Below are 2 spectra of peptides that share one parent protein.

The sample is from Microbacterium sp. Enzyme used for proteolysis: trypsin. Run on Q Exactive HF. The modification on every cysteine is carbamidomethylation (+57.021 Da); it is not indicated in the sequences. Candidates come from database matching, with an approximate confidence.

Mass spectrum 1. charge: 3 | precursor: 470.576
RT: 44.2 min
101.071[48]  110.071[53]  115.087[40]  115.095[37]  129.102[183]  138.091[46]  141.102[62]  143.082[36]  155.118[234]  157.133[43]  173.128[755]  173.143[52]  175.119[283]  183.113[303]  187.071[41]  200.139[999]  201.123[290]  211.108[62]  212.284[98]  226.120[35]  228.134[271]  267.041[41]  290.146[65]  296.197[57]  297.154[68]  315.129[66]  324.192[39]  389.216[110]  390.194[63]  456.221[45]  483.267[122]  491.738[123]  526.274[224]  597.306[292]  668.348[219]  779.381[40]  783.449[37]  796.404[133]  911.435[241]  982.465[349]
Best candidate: NLSIADQAAHVDR - near certain, 99%
Ion assignments:
101.071[48][Q immonium]  110.071[53][H immonium]  115.087[40][AA-CO internal]  115.095[37][?]  129.102[183][?]  138.091[46][?]  141.102[62][?]  143.082[36][AA internal]  155.118[234][?]  157.133[43][?]  173.128[755][LS-CO internal]  173.143[52][?]  175.119[283][y(1)]  183.113[303][LS-H2O internal]  187.071[41][AD internal]  200.139[999][a(2)]  201.123[290][LS internal]  211.108[62][b(2)-NH3]  212.284[98][?]  226.120[35][?]  228.134[271][b(2)]  267.041[41][?]  290.146[65][y(2)]  296.197[57][?]  297.154[68][b(3)-H2O]  315.129[66][ADQ internal]  324.192[39][?]  389.216[110][y(3)]  390.194[63][y(7)-NH3++]  456.221[45][y(8)++]  483.267[122][?]  491.738[123][y(9)++]  526.274[224][y(4)]  597.306[292][y(5)]  668.348[219][y(6)]  779.381[40][y(7)-NH3]  783.449[37][?]  796.404[133][y(7)]  911.435[241][y(8)]  982.465[349][y(9)]

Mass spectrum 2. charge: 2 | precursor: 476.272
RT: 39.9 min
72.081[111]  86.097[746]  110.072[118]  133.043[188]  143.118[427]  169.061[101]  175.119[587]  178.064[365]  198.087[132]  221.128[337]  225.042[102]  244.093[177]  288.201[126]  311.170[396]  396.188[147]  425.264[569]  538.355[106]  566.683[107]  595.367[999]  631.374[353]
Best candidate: EGGIGILHR - near certain, 99%
Ion assignments:
72.081[111][?]  86.097[746][L/I immonium]  110.072[118][H immonium]  133.043[188][?]  143.118[427][?]  169.061[101][b(2)-H2O]  175.119[587][y(1)]  178.064[365][?]  198.087[132][?]  221.128[337][?]  225.042[102][?]  244.093[177][b(3)]  288.201[126][?]  311.170[396][?]  396.188[147][b(5)-H2O]  425.264[569][y(3)]  538.355[106][y(4)]  566.683[107][?]  595.367[999][y(5)]  631.374[353][?]

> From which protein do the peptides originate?
IMP dehydrogenase (guaB, A0ACD4B9H0, Microbacterium maritypicum).

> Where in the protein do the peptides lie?
EGGIGILHR (67-75), NLSIADQAAHVDR (76-88).

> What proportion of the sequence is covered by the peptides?
They cover 4% of the protein, 22 of its 500 residues.